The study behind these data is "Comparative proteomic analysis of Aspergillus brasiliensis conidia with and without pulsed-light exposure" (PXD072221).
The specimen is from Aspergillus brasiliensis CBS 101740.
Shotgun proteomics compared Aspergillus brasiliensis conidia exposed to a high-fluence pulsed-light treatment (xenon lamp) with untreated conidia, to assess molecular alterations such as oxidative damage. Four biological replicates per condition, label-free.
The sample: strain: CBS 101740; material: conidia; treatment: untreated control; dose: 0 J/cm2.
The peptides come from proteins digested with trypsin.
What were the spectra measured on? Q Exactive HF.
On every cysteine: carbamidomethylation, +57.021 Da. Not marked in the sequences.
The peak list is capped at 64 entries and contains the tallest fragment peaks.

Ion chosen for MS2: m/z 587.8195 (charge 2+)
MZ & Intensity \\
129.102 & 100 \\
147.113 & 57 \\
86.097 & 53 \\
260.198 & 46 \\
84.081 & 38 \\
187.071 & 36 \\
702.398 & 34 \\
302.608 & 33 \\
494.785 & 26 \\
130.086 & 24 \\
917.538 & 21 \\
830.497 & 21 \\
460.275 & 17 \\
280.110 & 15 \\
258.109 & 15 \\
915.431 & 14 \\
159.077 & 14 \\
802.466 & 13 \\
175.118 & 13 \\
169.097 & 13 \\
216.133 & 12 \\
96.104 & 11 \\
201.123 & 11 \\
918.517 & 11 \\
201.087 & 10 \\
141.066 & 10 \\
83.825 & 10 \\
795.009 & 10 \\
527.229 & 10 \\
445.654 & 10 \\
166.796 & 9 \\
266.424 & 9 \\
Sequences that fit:
#1 ADASKLEAELK (high)
Molecular formula: C50H87N13O19 | Precursor error: +0.3 ppm | Cleavages seen: 7 of 10 | Protein: Short-chain dehydrogenase (ASPBRDRAFT_130005, A0A1L9UE14) | Neutral mass: 1173.624 Da
Assigned peaks:
147.113: y1
260.198: y2
460.275: y4
702.398: y6
830.497: y7
917.538: y8
494.785: y9^2
187.071: b2
258.109: b3
915.431: b9
129.102: y1-H2O
130.086: y1-NH3
159.077: a2
201.087: internal-EA
216.133: internal-SK
84.081: imm. K-NH3
86.097: imm. L/I